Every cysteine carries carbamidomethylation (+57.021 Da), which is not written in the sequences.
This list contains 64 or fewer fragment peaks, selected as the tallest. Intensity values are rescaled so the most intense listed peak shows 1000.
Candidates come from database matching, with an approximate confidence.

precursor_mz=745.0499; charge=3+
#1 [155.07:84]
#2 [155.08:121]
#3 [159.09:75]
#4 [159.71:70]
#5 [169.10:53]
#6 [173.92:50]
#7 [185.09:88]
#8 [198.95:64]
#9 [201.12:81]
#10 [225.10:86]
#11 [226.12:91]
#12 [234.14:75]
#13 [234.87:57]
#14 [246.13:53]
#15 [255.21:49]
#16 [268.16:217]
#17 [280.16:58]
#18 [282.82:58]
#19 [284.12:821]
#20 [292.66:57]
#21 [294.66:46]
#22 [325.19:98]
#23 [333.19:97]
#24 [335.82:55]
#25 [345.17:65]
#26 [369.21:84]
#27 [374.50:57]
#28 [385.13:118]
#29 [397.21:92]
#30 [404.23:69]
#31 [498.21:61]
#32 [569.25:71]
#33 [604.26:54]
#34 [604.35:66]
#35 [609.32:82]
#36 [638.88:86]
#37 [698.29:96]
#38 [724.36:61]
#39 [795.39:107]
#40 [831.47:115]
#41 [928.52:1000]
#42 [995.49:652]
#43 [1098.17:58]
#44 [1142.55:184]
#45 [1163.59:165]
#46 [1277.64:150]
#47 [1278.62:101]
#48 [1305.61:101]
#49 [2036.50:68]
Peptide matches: {"ATLVCLISDFYPGAVTVAWK with a sodium ion in place of a proton (+21.982 Da) (unlocalised)": 0.40}
Observed mass: 2232.128 Da
Matched peaks: b2-H2O 155.08 | imm(W) 159.09 | int(IS) 201.12 | int(PGA) 226.12 | b3-H2O 268.16 | int(PGAV) 325.19 | y2 333.19 | y3 404.23 | y5 604.35 | y8 831.47 | y9 928.52 | b9 995.49 | b10 1142.55 | b11 1305.61

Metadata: Sampled organism(s): Homo sapiens. Sample details: material: cerebrospinal fluid. Cleaved with trypsin. The instrument used was Q Exactive. The software merged each recognised isotope cluster into one peak at charge 1.